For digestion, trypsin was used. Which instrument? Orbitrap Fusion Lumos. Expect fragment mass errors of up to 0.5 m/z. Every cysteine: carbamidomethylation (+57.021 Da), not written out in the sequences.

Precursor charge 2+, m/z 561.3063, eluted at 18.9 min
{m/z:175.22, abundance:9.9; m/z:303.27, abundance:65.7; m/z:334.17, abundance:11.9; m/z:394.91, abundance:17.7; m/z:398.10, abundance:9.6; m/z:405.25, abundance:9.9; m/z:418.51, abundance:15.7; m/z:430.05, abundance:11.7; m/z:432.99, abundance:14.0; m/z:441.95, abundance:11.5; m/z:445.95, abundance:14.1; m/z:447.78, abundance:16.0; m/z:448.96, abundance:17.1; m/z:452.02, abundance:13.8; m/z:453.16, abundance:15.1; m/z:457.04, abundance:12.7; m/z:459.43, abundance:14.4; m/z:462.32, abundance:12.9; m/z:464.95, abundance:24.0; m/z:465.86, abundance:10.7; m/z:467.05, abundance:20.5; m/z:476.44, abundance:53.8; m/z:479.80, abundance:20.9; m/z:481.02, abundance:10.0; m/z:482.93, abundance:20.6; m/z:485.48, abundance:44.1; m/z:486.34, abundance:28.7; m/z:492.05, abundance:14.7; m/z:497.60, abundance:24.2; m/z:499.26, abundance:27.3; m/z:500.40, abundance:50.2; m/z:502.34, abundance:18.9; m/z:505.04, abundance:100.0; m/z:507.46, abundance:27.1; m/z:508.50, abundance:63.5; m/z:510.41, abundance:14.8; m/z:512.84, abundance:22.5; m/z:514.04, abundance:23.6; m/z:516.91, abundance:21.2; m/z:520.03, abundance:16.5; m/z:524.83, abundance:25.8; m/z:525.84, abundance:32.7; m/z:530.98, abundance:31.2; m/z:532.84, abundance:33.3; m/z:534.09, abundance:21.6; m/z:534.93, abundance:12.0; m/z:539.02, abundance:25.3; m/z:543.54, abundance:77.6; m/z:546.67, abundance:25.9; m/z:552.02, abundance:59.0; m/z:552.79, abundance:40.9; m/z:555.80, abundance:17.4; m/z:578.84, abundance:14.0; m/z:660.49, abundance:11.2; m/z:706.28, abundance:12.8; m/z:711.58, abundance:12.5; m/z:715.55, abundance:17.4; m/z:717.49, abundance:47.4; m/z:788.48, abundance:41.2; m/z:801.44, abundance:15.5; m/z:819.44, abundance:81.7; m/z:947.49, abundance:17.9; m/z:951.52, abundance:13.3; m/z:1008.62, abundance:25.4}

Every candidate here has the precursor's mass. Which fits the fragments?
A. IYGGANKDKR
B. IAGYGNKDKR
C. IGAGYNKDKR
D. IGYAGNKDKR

The answer is D, IGYAGNKDKR.

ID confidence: near certain
Peak assignments: 175.22: y1, 303.27: y2, 334.17: b3, 394.91: y7++, 405.25: b4, 462.32: b5, 476.44: y8++, 505.04: y9++, 552.02: precursor-H2O++, 660.49: y5, 717.49: y6, 788.48: y7, 801.44: b8-H2O, 819.44: b8, 947.49: b9, 951.52: y8, 1008.62: y9